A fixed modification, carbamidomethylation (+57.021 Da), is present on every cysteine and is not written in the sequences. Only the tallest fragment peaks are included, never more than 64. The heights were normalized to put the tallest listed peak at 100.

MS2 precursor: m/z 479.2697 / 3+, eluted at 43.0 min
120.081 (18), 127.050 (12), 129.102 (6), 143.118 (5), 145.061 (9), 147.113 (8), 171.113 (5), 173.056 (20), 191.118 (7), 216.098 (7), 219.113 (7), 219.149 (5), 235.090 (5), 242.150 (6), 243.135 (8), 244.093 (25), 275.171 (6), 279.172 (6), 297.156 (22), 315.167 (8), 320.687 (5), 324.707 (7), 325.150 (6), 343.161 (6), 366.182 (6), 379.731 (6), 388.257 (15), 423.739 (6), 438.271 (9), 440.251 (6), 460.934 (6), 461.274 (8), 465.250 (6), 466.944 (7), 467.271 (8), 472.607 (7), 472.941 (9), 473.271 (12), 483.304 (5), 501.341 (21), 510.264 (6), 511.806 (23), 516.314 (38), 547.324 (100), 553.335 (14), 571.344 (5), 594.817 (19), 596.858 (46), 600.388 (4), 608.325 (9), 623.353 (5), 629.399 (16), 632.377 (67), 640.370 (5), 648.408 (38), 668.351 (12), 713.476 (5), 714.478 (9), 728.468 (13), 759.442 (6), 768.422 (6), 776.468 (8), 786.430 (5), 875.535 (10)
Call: GDAVAFFVLPSKGK
Conf.: almost certain, 99%
Lower-ranked matches: none close
Intensity explained: 61%
Order not shown by the fragments: G1-D2, P10-G13
Labelled peaks: 147.113 is y1+; 516.314 is y5+; 629.399 is y6+; 728.468 is y7+; 875.535 is y8+; 438.271 is y8++; 511.806 is y9++; 547.324 is y10++; 596.858 is y11++; 632.377 is y12++; 173.056 is b2+; 244.093 is b3+; 343.161 is b4+; 129.102 is y1-H2O+; 325.150 is b4-H2O+; 608.325 is b12-NH3++; 145.061 is a2+; 216.098 is a3+; 315.167 is a4+; 473.271 is prec-H2O+++; 143.118 is internal AV-CO; 171.113 is internal AV; 191.118 is internal AF-CO; 219.113 is internal AF; 242.150 is internal AVA; 366.182 is internal AFF; 465.250 is internal VAFF; 120.081 is imm. F

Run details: Experimental condition: run type: standard. The technique used to fragment the peptides was HCD. Sample: chemically synthesised peptides.